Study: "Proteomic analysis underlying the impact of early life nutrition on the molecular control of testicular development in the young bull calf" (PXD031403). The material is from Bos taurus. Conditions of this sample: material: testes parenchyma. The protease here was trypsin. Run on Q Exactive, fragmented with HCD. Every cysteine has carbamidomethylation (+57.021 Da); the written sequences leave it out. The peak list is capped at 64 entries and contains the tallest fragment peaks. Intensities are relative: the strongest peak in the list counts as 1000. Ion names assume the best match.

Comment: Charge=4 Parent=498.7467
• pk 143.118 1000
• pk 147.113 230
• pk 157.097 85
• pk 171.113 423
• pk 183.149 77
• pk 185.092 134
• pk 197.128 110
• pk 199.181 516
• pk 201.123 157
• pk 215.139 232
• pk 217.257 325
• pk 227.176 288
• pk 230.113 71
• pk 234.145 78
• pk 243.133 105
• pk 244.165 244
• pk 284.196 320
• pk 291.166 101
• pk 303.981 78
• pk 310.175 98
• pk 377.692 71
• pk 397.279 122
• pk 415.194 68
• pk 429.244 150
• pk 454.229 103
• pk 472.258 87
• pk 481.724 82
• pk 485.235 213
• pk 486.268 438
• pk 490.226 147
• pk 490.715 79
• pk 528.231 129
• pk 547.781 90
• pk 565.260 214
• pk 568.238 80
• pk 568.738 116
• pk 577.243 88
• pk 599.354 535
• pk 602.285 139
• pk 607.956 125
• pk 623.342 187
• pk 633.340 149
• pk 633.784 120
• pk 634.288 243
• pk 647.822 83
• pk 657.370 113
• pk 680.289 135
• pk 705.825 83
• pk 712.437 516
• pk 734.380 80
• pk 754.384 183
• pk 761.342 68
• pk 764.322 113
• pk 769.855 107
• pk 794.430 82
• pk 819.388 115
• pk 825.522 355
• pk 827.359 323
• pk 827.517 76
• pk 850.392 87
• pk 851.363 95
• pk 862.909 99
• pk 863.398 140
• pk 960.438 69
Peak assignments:
- 143.118: a2
- 147.113: y1
- 171.113: b2
- 244.165: y2
- 472.258: y4
- 528.231: internal PSVED
- 547.781: y9^2+
- 607.956: y16^3+
- 647.822: y11^2+
- 657.370: y6
- 761.342: y13-NH3^2+
- 769.855: y13^2+
- 794.430: y7
- 819.388: y14^2+
- 862.909: y15^2+
Sequence: GIPSVEDAENWHGKPMPK [99%]
Mods: none | Monoisotopic mass: 1990.9571 Da | Bonds covered: 11 of 17 | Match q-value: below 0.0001 | Protein: Transketolase-like protein 1 (TKTL1, Q2NL26) | Organism: Bos taurus | Neutral mass: 1990.958 Da | Residues whose order the peaks leave open: G1-I2, E6-D7, A8-E9, N10-W11, G13-K14, P15-M16